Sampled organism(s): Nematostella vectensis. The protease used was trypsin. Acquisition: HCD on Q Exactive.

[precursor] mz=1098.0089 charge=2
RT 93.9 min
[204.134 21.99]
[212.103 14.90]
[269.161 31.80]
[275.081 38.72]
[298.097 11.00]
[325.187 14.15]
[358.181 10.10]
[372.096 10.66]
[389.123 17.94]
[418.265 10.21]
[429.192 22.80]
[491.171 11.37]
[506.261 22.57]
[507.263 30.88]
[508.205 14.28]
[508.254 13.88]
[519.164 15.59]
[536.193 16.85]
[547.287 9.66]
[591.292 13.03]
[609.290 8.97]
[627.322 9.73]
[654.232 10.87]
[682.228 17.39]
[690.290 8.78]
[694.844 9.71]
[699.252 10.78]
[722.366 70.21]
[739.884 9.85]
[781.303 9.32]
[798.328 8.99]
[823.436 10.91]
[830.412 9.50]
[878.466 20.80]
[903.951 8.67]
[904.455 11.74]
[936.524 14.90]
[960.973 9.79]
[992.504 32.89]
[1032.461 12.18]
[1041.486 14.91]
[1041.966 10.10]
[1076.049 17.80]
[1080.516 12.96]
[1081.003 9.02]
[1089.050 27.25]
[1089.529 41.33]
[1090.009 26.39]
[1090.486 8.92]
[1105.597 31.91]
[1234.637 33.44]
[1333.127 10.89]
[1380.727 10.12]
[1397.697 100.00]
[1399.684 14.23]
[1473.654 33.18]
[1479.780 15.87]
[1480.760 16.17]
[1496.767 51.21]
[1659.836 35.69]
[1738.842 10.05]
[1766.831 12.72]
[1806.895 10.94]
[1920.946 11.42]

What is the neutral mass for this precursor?
(m/z − 1.00728) × 2 = 2194.003 Da.

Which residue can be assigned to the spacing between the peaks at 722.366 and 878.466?
The distance between the peaks is 156.100, which fits the residue mass of arginine (R), 156.101.

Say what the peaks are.
269.161 = y2, 429.192 = y3, 722.366 = y6, 878.466 = y7, 992.504 = y8, 1105.597 = y9, 1234.637 = y10, 1397.697 = y11, 1496.767 = y12, 1659.836 = y13, 830.412 = y13^2, 1806.895 = y14, 903.951 = y14^2, 1920.946 = y16, 960.973 = y16^2, 275.081 = b2, 389.123 = b4, 536.193 = b5, 699.252 = b6, 798.328 = b7, 1473.654 = b12, 1766.831 = b15, 1032.461 = b17^2, 739.884 = y12-18^2, 372.096 = b4-17, 519.164 = b5-17, 682.228 = b6-17, 781.303 = b7-17, 1738.842 = a15, 298.097 = C[+57.0215]H internal, 904.455 = y14^2 M+1

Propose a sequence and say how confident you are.
  NC[+57.0215]GGFYVYELNRPPVC[+57.0215]HL | 99%